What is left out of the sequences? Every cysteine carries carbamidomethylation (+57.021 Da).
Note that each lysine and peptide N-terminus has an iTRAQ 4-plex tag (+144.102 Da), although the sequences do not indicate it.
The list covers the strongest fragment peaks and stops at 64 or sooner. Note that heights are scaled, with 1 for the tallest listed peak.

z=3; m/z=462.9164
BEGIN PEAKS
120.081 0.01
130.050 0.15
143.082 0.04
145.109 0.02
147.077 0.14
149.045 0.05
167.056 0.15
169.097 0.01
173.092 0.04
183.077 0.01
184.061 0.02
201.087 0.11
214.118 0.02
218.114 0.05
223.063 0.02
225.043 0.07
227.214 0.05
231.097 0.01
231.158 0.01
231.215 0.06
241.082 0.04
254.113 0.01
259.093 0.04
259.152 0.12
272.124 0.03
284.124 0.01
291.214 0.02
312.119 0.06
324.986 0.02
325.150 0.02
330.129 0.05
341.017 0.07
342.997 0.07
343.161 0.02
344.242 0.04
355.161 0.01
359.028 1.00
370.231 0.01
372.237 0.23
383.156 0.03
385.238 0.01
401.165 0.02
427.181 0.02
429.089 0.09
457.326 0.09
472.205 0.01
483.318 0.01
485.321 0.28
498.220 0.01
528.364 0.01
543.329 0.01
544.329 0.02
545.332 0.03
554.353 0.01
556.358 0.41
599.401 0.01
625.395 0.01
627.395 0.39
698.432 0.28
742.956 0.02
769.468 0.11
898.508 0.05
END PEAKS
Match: NLLAAAAEEAAAQ
ID confidence: almost certain, 99%
Also possible: none close
Mods: only the fixed ones | Error: +0.1 ppm | Backbone bonds with an ion: 10 of 12 | Source protein: Small ribosomal subunit protein bS6 (rpsF, A0AB74EEX9) | Protein's organism: Neisseria gonorrhoeae | Measured neutral mass: 1385.727 Da
Interpreted peaks:
y1-NH3 130.050
internal-AA 143.082
tag ion 145.109
y1 147.077
y2-NH3 201.087
internal-AAA 214.118
y2 218.114
internal-EE-CO 231.097
a1 231.158
internal-EE-H2O 241.082
internal-EE 259.093
b1 259.152
y3-NH3 272.124
internal-AEE-H2O 312.119
internal-AEE 330.129
y4-NH3 343.161
a2 344.242
b2 372.237
internal-AAEE 401.165
a3 457.326
y5-NH3 472.205
b3 485.321
a4 528.364
b4 556.358
a5 599.401
b5 627.395
b6 698.432
b7 769.468
b8 898.508

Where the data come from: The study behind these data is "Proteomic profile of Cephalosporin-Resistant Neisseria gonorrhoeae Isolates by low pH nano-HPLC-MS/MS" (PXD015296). Species of origin: Neisseria gonorrhoeae. Enzymatic digestion was performed using trypsin. MS instrument: Q Exactive.